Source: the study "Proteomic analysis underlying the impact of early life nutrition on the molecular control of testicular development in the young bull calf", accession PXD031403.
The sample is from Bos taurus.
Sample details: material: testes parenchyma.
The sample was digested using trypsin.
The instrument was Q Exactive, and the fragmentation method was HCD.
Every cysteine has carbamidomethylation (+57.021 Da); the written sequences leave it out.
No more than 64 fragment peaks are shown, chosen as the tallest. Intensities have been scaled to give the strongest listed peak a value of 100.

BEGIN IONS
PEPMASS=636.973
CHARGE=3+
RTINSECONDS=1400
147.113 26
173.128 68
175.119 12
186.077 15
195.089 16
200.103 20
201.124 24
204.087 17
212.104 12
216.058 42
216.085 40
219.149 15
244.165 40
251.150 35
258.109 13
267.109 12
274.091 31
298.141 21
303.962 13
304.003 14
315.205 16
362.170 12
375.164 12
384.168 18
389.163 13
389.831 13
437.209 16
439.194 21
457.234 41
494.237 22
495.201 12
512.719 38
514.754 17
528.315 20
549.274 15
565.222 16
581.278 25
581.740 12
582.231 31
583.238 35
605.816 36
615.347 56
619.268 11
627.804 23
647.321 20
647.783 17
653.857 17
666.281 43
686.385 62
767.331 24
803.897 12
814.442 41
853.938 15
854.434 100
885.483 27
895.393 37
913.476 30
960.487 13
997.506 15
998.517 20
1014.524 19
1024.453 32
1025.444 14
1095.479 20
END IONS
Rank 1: HEVQGDTQEAQASAAAAPK
Est. probability: 99%
PTMs: none
Calculated mass: 1907.8973 Da
Bonds covered: 13 of 18
Taxon: Bos taurus
Neutral mass: 1907.897 Da
Order not fixed by the main ion series: H1-E2, V3-Q4, G5-D6
What each peak is: y8 (686.39) | y7 (615.35) | b6 (666.28) | y9 (814.44) | y2 (244.17) | b9^2 (512.72) | b8 (895.39) | y10 (885.48) | y1 (147.11) | b7 (767.33) | b4 (494.24) | b8-H2O^2 (439.19) | b10 (1095.48) | y6 (528.32) | y11 (1014.52) | b7^2 (384.17) | b12^2 (647.78) | y3 (315.21) | y11-NH3 (997.51) | b7-H2O^2 (375.16) | b2 (267.11)